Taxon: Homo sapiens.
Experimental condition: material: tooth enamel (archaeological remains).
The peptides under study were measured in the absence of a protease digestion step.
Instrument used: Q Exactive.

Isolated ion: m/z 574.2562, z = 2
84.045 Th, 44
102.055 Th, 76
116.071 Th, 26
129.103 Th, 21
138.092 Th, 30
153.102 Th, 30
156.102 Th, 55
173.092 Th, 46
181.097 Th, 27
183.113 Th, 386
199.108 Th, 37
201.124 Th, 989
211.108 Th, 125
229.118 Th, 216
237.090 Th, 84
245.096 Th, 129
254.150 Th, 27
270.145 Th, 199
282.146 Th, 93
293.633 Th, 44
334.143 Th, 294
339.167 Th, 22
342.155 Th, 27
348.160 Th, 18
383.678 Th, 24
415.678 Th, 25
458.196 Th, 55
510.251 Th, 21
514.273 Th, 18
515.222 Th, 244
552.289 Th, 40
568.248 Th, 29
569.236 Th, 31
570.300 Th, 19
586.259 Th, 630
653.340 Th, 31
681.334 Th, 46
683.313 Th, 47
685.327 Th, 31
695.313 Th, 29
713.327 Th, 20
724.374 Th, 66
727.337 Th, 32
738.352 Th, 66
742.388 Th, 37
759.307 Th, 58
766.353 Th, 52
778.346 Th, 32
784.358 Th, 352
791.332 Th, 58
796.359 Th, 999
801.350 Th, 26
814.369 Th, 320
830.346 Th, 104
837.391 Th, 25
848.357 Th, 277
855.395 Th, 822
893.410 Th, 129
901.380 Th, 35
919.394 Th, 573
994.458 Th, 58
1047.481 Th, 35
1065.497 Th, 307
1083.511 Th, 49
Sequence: EVAGGREDPM(+15.99)A (0.99)
Mods: oxidation on M10
Theoretical neutral mass: 1146.4975 Da
Precursor mass error: +0.3 ppm
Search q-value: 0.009
Source protein: Ameloblastin (AMBN, Q9NP70)
Location: 264-274
Organism: Homo sapiens
Precursor neutral mass: 1146.498 Da
Stretches of unproven order: E1-V2, G5-R6, E7-D8, M10-A11
Assignments: 84.045 E-H2O immonium; 102.055 a1; 173.092 y2-CH4SO; 201.124 a2; 211.108 b2-H2O; 229.118 b2; 237.090 y2; 245.096 int. PM(+15.99); 270.145 y3-CH4SO; 282.146 b3-H2O; 334.143 y3; 339.167 b4-H2O; 415.678 y8-H2O++; 458.196 int. GRED; 552.289 b6-H2O; 570.300 b6; 681.334 b7-H2O; 727.337 y7-CH4SO; 784.358 y8-CH4SO; 791.332 y7; 796.359 b8-H2O; 814.369 b8; 830.346 y8-H2O; 848.357 y8; 855.395 y9-CH4SO; 893.410 b9-H2O; 901.380 y9-H2O; 919.394 y9; 994.458 b10-CH4SO